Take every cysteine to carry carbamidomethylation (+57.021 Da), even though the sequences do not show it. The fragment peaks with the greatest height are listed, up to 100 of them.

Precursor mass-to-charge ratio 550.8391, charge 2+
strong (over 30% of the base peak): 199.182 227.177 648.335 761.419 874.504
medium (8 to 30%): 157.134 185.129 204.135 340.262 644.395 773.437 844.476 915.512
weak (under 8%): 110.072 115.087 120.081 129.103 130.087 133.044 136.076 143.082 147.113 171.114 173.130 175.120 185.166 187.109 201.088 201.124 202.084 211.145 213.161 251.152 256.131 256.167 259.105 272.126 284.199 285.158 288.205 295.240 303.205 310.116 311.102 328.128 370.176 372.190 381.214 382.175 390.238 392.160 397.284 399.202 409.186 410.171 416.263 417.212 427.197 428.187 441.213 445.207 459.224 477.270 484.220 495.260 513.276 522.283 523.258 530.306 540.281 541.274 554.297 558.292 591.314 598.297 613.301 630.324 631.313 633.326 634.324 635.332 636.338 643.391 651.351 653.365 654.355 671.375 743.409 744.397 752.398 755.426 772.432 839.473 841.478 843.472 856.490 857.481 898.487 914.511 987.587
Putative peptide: LLIIGNSSVGK, 0.40; ILIIGNSSVGK, 0.40; LLLIGNSSVGK, 0.20
I/L variants: identical fragment masses.
Precursor neutral mass: 1099.664 Da
Peak identities for the first candidate: y1+ 147.113 | y2+ 204.135 | y3+ 303.205 | y4+ 390.238 | y5+ 477.270 | y6+ 591.314 | y7+ 648.335 | y8+ 761.419 | y8++ 381.214 | y9+ 874.504 | y10+ 987.587 | b2+ 227.177 | b3+ 340.262 | y1-H2O+ 129.103 | y1-NH3+ 130.087 | y2-NH3+ 187.109 | y7-H2O+ 630.324 | y7-NH3+ 631.313 | y8-H2O+ 743.409 | y8-NH3+ 744.397 | y9-H2O+ 856.490 | y9-NH3+ 857.481 | a2+ 199.182 | int(IG) 171.114 | int(NS) 202.084 | int(GNS) 259.105 | int(IIG) 284.199 | int(IGN) 285.158 | int(IGNS) 372.190 | int(LIIG) 397.284
Likely co-fragmented peptide: ALAAELNQLR, 2+, precursor 549.82. Ions: y1+ 175.120 | b2+ 185.129 | b3+ 256.167 | y2+ 288.205 | y3+ 416.263 | y4+ 530.306 | y5+ 643.391 | y6+ 772.432 | y7+ 843.472 | y8+ 914.511

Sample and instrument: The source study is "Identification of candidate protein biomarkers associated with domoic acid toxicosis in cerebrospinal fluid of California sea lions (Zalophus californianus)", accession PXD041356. The sample under study is from Zalophus californianus. Proteomics of cerebrospinal fluid from stranded California sea lions to find candidate biomarkers of domoic acid toxicosis. Animals were grouped as acute toxicosis (n=8), chronic toxicosis (n=19) or no toxicosis (n=13), with 40 post-mortem CSF samples analysed label-free. Sample conditions: material: cerebrospinal fluid; setting: stranded animals in rehabilitation, collected post-mortem. enzyme=trypsin. The spectra were recorded on Orbitrap Fusion Lumos.